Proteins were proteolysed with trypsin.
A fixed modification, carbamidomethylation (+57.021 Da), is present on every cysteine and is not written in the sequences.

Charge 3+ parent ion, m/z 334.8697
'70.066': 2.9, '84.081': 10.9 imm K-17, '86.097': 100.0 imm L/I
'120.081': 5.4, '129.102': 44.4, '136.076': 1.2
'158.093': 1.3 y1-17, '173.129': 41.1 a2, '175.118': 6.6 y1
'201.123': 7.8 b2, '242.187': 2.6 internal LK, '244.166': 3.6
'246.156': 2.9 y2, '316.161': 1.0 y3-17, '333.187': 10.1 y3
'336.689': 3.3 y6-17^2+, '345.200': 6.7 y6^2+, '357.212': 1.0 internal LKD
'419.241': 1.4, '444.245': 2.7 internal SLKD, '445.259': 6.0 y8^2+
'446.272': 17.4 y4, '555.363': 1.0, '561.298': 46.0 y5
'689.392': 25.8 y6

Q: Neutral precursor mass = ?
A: 1001.587 Da, obtained as 3 × (m/z − 1.00728).

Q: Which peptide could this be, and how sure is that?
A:
  ISLKDLSAR: 99%

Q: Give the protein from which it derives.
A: Eukaryotic translation initiation factor 3 subunit E (INT6, A0A8S9A3I4), residues 370 to 378.